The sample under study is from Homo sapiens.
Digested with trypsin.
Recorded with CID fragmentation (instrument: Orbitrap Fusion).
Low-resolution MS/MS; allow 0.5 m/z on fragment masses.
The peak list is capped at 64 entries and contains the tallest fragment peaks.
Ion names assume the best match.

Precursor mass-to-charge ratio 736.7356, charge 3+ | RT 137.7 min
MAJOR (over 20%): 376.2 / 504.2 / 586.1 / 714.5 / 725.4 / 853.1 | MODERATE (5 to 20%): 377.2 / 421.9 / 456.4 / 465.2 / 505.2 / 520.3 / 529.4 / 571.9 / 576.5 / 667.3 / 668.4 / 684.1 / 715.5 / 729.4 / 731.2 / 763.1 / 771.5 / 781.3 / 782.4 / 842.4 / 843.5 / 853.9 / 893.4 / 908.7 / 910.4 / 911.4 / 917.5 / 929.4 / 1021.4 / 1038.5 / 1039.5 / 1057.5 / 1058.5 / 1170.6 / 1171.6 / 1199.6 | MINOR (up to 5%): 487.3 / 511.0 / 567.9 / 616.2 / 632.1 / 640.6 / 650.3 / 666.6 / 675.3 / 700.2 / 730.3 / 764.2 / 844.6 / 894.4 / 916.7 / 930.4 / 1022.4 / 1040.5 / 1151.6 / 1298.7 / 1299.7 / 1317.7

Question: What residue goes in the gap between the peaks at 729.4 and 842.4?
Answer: A gap of 113.0 fits leucine or isoleucine (L/I), residue mass 113.1.

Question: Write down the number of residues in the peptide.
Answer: The peptide has 15 residues.

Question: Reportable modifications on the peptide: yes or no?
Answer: Yes. Modification(s): a TMT 6/10/11-plex tag on the N-terminus and a TMT 6/10/11-plex tag on K15.

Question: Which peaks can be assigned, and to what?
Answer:
376.2 → y1 +K(tmt)
504.2 → y2 +Q
667.3 → y3 +Y
781.3 → y4 +N
910.4 → y5 +E
1038.5 → y6 +Q
1151.6 → y7 +I
616.2 → b4
729.4 → b5 +L
842.4 → b6 +L
421.9 → b6^2
929.4 → b7 +S
465.2 → b7^2
1057.5 → b8 +Q
529.4 → b8^2
1170.6 → b9 +I
586.1 → b9^2
1298.7 → b10 +Q
714.5 → b11^2 +E
771.5 → b12^2 +N
853.1 → b13^2 +Y
487.3 → y2-NH3
893.4 → y5-NH3
1021.4 → y6-NH3
456.4 → b7-H2O^2
520.3 → b8-H2O^2 or y6^2
377.2 → y1 13C
505.2 → y2 13C
668.4 → y3 13C
730.3 → b5 13C
782.4 → y4 13C
894.4 → y5-NH3 13C
911.4 → y5 13C
930.4 → b7 13C
1022.4 → y6-NH3 13C
1039.5 → y6 13C
1171.6 → b9 13C

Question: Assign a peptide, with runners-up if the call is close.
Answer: (tmt)-AAEDLLSQIQENYQK(tmt) [confident, 99%]